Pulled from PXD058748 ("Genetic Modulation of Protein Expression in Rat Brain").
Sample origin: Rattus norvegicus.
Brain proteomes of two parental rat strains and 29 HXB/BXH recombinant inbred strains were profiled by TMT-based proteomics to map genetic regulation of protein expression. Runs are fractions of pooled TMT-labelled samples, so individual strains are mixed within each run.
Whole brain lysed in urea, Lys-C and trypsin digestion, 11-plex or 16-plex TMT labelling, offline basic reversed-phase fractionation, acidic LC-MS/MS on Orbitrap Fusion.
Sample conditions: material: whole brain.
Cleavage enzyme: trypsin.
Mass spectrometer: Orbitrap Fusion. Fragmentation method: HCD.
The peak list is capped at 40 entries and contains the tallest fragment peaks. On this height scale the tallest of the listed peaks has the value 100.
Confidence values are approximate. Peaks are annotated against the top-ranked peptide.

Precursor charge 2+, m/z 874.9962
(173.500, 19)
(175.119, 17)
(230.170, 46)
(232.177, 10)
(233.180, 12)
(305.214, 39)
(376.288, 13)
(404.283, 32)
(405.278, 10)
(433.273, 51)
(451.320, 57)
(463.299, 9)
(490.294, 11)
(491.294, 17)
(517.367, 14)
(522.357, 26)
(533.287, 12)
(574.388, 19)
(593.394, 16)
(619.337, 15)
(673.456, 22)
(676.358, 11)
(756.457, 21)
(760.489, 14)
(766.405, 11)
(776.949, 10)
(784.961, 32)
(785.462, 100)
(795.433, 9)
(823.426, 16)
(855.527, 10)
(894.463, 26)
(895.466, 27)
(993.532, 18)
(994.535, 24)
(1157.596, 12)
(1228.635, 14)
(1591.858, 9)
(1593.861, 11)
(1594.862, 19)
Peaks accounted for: 451.320 is y(1)+ +K(tmtpro) | 522.357 is y(2)+ +A | 593.394 is y(3)+ +A | 756.457 is y(4)+ +Y | 855.527 is y(5)+ +V | 433.273 is b(1)+ +(tmtpro)-Q | 490.294 is b(2)+ +G | 619.337 is b(3)+ +E | 676.358 is b(4)+ +G | 823.426 is b(5)+ +F | 894.463 is b(6)+ +A | 993.532 is b(7)+ +V | 405.278 is a(1)+ | 795.433 is a(5)+ | 305.214 is whole tag | 895.466 is b(6)+ isotope
Call: (tmtpro)-QGEGFAVYAAK(tmtpro) [near certain, 99%]
Molecular formula: C68[13C]14H127N15[15N]4O22; Mass error: +1.4 ppm; Taxon: Rattus norvegicus